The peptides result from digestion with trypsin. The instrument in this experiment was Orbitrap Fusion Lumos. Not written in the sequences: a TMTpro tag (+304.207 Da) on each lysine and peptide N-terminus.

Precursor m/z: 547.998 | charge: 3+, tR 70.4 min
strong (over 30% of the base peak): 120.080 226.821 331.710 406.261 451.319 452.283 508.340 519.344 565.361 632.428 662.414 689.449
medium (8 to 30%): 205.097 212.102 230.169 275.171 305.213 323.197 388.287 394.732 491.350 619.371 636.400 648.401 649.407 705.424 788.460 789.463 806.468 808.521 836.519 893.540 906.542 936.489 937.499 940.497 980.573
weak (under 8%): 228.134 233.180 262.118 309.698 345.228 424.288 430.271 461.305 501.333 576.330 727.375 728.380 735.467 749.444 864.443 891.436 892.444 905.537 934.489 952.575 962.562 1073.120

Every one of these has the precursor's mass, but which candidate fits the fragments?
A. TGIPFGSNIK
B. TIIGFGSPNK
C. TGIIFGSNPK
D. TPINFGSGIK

Answer: B (TIIGFGSPNK). A count of matched b and y ions gives 2 for A, 13 for B, 10 for C and 2 for D.

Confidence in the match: 99%
Fragment matches: 451.319 [y1]; 565.361 [y2]; 662.414 [y3]; 331.710 [y3(2+)]; 749.444 [y4]; 806.468 [y5]; 406.261 [b1]; 519.344 [b2]; 632.428 [b3]; 689.449 [b4]; 836.519 [b5]; 893.540 [b6]; 980.573 [b7]; 323.197 [y3-NH3(2+)]; 788.460 [y5-H2O]; 394.732 [y5-H2O(2+)]; 501.333 [b2-H2O]; 962.562 [b7-H2O]; 491.350 [a2]; 808.521 [a5]; 952.575 [a7]; 205.097 [internal-GF]; 212.102 [internal-PN]; 262.118 [internal-GFG]; 120.080 [F immonium]; 305.213 [intact tag]
Likely co-fragmented peptide: FPVGTVVQGK (3+, m/z 547.34): 508.340 [y2]; 636.400 [y3]; 648.401 [b3]; 705.424 [b4]; 735.467 [y4]; 905.537 [b6]